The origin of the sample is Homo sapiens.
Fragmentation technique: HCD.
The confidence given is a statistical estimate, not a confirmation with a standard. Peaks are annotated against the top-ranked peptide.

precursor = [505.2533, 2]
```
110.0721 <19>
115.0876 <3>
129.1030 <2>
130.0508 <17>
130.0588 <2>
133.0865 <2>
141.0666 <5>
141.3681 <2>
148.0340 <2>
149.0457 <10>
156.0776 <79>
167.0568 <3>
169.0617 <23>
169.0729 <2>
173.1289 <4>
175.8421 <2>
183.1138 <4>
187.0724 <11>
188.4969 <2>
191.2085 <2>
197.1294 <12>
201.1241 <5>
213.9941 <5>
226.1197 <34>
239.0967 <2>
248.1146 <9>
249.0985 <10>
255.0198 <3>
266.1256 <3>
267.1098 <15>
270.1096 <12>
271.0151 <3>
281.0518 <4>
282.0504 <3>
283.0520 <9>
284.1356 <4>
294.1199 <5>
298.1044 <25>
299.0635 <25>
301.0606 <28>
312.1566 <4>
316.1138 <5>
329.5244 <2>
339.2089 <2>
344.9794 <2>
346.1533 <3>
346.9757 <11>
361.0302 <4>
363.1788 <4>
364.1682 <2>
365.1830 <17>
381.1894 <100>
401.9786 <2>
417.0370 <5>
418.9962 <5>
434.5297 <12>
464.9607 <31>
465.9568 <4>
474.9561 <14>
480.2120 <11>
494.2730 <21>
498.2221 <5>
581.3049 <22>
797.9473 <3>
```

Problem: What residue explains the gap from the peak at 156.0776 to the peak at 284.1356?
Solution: Peak-to-peak difference 128.0580; matches glutamine (Q), residue mass 128.0586.

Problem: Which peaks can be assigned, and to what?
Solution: 156.08 = y1 | 284.14 = y2 | 381.19 = y3 | 494.27 = y4 | 581.30 = y5 | 187.07 = b2 | 316.11 = b3 | 266.13 = y2-H2O | 267.11 = y2-NH3 | 363.18 = y3-H2O | 169.06 = b2-H2O | 298.10 = b3-H2O | 498.22 = b5-H2O | 173.13 = int. LS-CO | 183.11 = int. LS-H2O | 201.12 = int. LS | 226.12 = int. PQ | 110.07 = imm(H)

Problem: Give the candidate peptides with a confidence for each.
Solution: EGELSLPQH
Estimated probability: 99%
Other candidates: none in contention

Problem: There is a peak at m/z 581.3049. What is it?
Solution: m/z 581.3049 is due to y5, that is, the last 5 residues (SLPQH), charge 1+.

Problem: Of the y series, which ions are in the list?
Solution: y1, y2, y3, y4 and y5.

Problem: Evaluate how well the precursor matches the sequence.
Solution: Since the calculated m/z is 505.2511, the error works out to +4.4 ppm.

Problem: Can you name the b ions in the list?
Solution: b2 and b3.